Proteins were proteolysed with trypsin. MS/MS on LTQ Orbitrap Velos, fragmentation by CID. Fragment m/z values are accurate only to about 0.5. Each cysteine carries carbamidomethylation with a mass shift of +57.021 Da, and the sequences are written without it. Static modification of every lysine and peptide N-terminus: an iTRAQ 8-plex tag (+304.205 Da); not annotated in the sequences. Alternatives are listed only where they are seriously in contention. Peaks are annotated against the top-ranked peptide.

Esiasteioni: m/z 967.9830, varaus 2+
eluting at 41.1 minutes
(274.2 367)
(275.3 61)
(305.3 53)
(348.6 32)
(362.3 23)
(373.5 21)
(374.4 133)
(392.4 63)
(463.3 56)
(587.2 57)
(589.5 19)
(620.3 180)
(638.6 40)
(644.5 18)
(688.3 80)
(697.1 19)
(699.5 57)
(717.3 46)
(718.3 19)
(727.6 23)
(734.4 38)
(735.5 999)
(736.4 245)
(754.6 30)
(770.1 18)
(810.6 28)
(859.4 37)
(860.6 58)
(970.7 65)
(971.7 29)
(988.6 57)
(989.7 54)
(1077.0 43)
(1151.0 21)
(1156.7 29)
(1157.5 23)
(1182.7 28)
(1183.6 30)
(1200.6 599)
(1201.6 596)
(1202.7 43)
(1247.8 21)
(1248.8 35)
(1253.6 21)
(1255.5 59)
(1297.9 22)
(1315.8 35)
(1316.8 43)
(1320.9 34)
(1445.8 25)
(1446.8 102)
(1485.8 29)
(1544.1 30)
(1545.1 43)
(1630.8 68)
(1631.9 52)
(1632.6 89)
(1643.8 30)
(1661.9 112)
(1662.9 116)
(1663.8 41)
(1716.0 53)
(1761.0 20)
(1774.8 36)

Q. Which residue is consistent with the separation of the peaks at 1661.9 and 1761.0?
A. Delta = 99.1; match: valine (V) (residue mass 99.1).

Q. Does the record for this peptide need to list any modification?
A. Negative.

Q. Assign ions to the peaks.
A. 274.2 [y2 +VR], 587.2 [y5 +PTD], 688.3 [y6 +T], 860.6 [y8 +AT], 988.6 [y9 +Q], 1200.6 [y11 +PD], 1315.8 [y12 +D], 392.4 [b1 +S], 620.3 [b3 +VE], 735.5 [b4 +D], 1247.8 [b9], 1445.8 [b11 +TP], 1661.9 [b13 +TD], 1761.0 [b14 +V], 970.7 [y9-H2O], 1182.7 [y11-H2O], 1183.6 [y11-NH3], 1643.8 [b13-H2O], 463.3 [a2], 736.4 [b4+i], 971.7 [y9-H2O+i], 1662.9 [b13+i]

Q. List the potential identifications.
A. {"SVEDPDQATTPTDVR": "99%"}

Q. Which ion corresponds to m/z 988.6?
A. m/z 988.6 = y9; the last 9 residues (QATTPTDVR), charge 1+.

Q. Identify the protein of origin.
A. G1/S-specific cyclin-D2 (Ccnd2, Q04827, Rattus norvegicus), residues 270 to 284.